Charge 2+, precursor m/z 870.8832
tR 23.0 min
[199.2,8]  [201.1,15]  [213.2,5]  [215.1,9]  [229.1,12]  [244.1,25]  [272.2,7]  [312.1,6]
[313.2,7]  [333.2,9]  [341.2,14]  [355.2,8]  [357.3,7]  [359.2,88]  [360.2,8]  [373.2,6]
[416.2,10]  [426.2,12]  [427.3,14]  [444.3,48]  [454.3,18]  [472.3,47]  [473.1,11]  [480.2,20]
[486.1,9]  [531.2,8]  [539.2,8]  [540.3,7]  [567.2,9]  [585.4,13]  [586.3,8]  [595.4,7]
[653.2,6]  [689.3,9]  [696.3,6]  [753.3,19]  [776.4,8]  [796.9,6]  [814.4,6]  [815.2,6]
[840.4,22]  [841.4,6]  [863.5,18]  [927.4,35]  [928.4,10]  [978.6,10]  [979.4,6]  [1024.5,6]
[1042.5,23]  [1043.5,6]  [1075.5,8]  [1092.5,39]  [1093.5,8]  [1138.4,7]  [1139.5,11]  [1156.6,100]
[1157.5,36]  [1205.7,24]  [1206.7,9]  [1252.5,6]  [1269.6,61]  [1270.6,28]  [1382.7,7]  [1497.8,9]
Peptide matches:
* SGVDIINDSSGTDM[+15.9949]GEK 99%
Elemental formula: C68H113N19O32S; Theoretical neutral mass: 1739.7520 Da; Mass error: -0.1 ppm; Intensity explained: 68%; Cleavages seen: 12 of 16; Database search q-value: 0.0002; Protein's organism: Ruminiclostridium cellulolyticum; Order not shown by the fragments: S1-V3, G15-K17
Identified fragments:
- b3, 244.1
- y3, 333.2
- b4-H2O, 341.2
- b4, 359.2
- b4 iso1, 360.2
- a5, 444.3
- b5-H2O, 454.3
- b5, 472.3
- b5 iso1, 473.1
- y4, 480.2
- b6, 585.4
- y5, 595.4
- y6, 696.3
- y7, 753.3
- b8, 814.4
- y8, 840.4
- y8 iso1, 841.4
- y9, 927.4
- y9 iso1, 928.4
- y10-H2O, 1024.5
- y10, 1042.5
- y10 iso1, 1043.5
- y11-H2O, 1138.4
- y11-NH3, 1139.5
- y11, 1156.6
- y11 iso1, 1157.5
- y12-NH3, 1252.5
- y12, 1269.6
- y12 iso1, 1270.6
- y13, 1382.7
- y14, 1497.8

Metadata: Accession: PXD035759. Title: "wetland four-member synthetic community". Conditions of this sample: organism: Ruminiclostridium cellulolyticum + Desulfovibrio vulgaris + Methanospirillum hungatei + Methanosaeta concilii; strain: H10 + Hildenborough + JF-1 + GP6; material: cells (quad-culture cell pellet); medium: modified VM medium with 10 g/L cellulose. The digesting enzyme was trypsin. Instrument: LTQ Orbitrap Elite, HCD. Low-resolution MS/MS; allow 0.5 m/z on fragment masses.